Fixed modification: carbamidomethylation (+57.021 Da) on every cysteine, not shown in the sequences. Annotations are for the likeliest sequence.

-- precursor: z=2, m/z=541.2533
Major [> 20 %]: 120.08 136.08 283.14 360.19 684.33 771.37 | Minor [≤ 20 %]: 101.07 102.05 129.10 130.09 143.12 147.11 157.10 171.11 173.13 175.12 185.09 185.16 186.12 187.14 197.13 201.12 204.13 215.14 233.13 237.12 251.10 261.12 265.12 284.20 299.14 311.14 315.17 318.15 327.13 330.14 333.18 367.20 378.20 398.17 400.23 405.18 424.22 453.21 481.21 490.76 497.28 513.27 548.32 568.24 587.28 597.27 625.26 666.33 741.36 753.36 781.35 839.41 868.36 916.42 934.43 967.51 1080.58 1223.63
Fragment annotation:
y1+ +K: 147.11
y2+ +G: 204.13
y3+ +Y: 367.20
y4+ +G: 424.22
y5+ +Y: 587.28
y6+ +P: 684.33
y7+ +S: 771.37
y8+ +Y: 934.43
b2+ +FY: 311.14
b3+ +S: 398.17
y1-H2O+: 129.10
y1-NH3+: 130.09
y2-H2O+: 186.12
y7-H2O+: 753.36
y8-H2O+: 916.42
a2+: 283.14
internal SP-CO: 157.10
internal SP: 185.09
internal PY-CO: 233.13
internal YS: 251.10
internal PY: 261.12
internal PYG: 318.15
internal SPYG: 405.18
internal PYGY: 481.21
Imm-F: 120.08
Imm-Y: 136.08
ID: FYSPYGYGK (very strong)
PTMs: none
Molecular formula: C54H68N10O14
Protein: Polyadenylate-binding protein 2-like (LOC104212623, A0A1U7VD59)
Observed mass: 1080.492 Da
Peptide ends: one end was not made by the enzyme
Order not shown by the fragments: none

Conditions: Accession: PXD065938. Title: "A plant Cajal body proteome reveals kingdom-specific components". Organism: Nicotiana benthamiana. The protein sample was treated with trypsin for digestion. The software merged each recognised isotope cluster into one peak at charge 1.